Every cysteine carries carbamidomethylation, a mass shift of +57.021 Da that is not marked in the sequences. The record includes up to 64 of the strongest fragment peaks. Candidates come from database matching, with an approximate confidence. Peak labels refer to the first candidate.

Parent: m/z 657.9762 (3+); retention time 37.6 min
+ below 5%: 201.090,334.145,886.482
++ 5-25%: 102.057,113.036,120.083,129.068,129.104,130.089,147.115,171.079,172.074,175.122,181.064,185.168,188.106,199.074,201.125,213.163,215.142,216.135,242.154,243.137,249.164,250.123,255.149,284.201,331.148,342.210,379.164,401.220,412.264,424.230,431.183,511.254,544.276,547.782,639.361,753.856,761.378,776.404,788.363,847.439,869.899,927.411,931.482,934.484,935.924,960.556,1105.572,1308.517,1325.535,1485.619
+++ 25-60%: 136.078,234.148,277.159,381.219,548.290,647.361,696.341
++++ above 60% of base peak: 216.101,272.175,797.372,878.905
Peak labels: y1 +R = 175.122, y2 +P = 272.175, y3 +E = 401.220, y4 +F = 548.290, y5 +V = 647.361, y6 +E = 776.404, y7 +A = 847.439, y8 +S = 934.484, y12 2+ = 696.341, y13 2+ +D = 753.856, y14 2+ +S = 797.372, y15 2+ +Y = 878.905, y16 2+ +N = 935.924, b2 +TN = 216.101, b3 +Y = 379.164, b12 = 1325.535, y2-NH3 = 255.149, y14-H2O 2+ = 788.363, y15-H2O 2+ = 869.899, y16-NH3 2+ = 927.411, b2-NH3 = 199.074, b12-NH3 = 1308.517, a2 = 188.106, internal-AE = 201.090, imm(E) = 102.057, imm(F) = 120.083, imm(Y) = 136.078
Putative IDs: {"TNYSDGRDESAEVFEPR": 0.90}
PTMs: none | Calculated monoisotopic mass: 1970.8606 Da | Precursor mass error: +23.4 ppm | Matched intensity: 62% | Bonds covered: 13 of 16 | From protein: Signal peptidase I (lepB, A0A2R8A0B8) | Residues: 4-20 | Precursor neutral mass: 1970.907 Da | Residues the ladder does not order: G6-E9

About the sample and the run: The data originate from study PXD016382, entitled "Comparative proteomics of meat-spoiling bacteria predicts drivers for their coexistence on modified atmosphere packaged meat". The sample: material: bacterial cells; medium: meat simulation medium; time: exponential growth phase. Digest: trypsin. MS instrument: Q Exactive HF-X | fragmentation: HCD.